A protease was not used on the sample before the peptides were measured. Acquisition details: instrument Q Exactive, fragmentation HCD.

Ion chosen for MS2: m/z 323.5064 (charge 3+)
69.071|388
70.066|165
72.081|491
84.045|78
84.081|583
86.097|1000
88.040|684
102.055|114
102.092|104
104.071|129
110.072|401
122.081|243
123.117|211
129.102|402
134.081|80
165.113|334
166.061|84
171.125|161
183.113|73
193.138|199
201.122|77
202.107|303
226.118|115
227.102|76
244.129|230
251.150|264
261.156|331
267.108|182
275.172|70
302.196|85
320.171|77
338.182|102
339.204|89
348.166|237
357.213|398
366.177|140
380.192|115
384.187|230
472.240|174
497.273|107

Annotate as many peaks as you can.
mz,ion
384.187,y3+ +HEV
497.273,y4+ +I
244.129,b2+ +KD
357.213,b3+ +I
472.240,b4+ +D
366.177,y3-H2O+
226.118,b2-H2O+
227.102,b2-NH3+
339.204,b3-H2O+
380.192,internal-IHE
72.081,Imm-V
84.045,Imm-E-H2O
84.081,Imm-K-NH3
86.097,Imm-L/I
88.040,Imm-D
102.055,Imm-E
110.072,Imm-H

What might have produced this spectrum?
* KDIDIHEV | high, 99%

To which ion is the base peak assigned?
Ion: Imm-L/I. m/z: 86.097. Corresponds to the immonium ion of leucine or isoleucine.

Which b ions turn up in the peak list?
b2, b3 and b4.

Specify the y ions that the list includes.
y3 and y4.

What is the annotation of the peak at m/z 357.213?
m/z 357.213, ion b3+, the first 3 residues (KDI), charge 1+.